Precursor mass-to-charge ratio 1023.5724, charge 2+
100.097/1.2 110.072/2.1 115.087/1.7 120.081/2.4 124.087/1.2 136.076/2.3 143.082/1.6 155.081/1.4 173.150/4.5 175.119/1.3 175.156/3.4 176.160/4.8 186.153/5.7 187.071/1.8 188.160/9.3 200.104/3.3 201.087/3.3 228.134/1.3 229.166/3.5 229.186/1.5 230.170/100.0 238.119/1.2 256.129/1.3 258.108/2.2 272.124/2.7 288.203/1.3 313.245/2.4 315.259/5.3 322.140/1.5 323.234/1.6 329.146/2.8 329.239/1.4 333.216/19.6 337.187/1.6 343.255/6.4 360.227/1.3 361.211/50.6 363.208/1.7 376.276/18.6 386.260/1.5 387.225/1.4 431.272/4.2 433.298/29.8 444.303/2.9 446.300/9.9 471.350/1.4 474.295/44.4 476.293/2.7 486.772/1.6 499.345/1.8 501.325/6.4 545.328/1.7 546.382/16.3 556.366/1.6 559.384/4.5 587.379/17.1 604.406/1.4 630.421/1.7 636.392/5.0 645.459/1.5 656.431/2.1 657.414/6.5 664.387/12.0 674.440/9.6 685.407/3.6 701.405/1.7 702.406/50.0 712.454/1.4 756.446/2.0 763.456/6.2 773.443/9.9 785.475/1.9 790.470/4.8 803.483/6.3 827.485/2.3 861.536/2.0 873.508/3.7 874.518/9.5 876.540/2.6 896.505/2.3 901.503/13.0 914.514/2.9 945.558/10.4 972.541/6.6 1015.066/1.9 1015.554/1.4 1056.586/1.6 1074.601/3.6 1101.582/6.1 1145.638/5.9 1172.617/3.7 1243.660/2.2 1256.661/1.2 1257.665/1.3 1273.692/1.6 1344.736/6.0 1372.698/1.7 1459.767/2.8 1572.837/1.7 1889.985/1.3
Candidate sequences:
1) [+229.1629]-MLIDAQAEAAEQLGK[+229.1629], 0.99
Mods: a TMT 6/10/11-plex tag on the N-terminus and a TMT 6/10/11-plex tag on K15; Theoretical neutral mass: 2045.1233 Da; Cleavages seen: 14 of 14; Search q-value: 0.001; Stretches of unproven order: none
Peak identities:
  115.087 int AA-CO
  143.082 int AA
  187.071 int DA
  200.104 int AQ
  201.087 int AE
  230.170 intact tag
  258.108 int EQ
  272.124 int AEA
  329.146 int QAE
  333.216 a1
  361.211 b1
  376.276 y1
  433.298 y2
  446.300 a2
  474.295 b2
  546.382 y3
  559.384 a3
  587.379 b3
  656.431 y4-H2O
  657.414 y4-NH3
  674.440 y4
  702.406 b4
  773.443 b5
  785.475 y5-H2O
  803.483 y5
  873.508 a6
  874.518 y6
  901.503 b6
  945.558 y7
  972.541 b7
  1015.066 precursor-NH3++
  1056.586 y8-H2O
  1074.601 y8
  1101.582 b8
  1145.638 y9
  1172.617 b9
  1243.660 b10
  1256.661 y10-NH3
  1257.665 y10-NH3 isotope
  1273.692 y10
  1344.736 y11
  1372.698 b11
  1459.767 y12
  1572.837 y13

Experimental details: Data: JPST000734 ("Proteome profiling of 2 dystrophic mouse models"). The sample material stems from Mus musculus. Experimental condition: strain: C57BL/6 background; material: tibialis anterior muscle; health: mixed: healthy and Duchenne muscular dystrophy models; multiplexed genotypes: wild type, mdx, mdx52 (3 mice each); fraction: IEF fraction 26. Digestion: trypsin. Spectra were recorded on Q Exactive using HCD fragmentation.